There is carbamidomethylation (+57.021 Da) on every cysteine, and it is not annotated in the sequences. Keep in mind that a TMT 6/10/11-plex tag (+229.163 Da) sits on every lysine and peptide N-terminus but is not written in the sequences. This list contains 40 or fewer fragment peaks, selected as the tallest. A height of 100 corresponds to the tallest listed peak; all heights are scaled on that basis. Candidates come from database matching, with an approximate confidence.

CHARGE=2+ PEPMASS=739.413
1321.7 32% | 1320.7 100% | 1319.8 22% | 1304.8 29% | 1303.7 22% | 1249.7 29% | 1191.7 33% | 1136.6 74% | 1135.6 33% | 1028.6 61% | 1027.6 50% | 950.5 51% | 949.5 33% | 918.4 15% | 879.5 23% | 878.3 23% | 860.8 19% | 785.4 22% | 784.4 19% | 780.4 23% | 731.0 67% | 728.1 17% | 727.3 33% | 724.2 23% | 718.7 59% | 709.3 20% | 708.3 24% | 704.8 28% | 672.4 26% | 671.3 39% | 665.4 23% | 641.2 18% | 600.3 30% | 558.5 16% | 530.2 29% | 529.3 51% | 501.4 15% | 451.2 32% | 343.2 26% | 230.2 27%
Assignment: LGEAALNEYLR
Match probability: 99%
Runners-up: none close
Modifications: only the fixed ones
Formula: C63[13C]4H109N16[15N]O20
Calculated mass: 1476.8139 Da
Neutral mass: 1476.811 Da
Residues whose order the peaks leave open: G2-E3, N7-E8, Y9-L10
Marked peaks: b1 at 343.2, y3 at 451.2, a3 at 501.4, b3 at 529.3, b4 at 600.3, b5 at 671.3, b6 at 784.4, y7 at 878.3, y8 at 949.5, b8 at 1027.6, y10 at 1135.6, b10 at 1303.7

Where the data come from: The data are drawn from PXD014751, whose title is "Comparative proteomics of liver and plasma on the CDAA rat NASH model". Sampled organism(s): Rattus norvegicus. Conditions of this sample: strain: Han Wistar (RjHan:WI); time: 12 weeks on diet; diet: CDAA and CSAA animals mixed in one TMT plex. The protease here was trypsin. Peptides were fragmented with CID and the spectra were recorded on Orbitrap Fusion Lumos. Expect fragment mass errors of up to 0.5 m/z.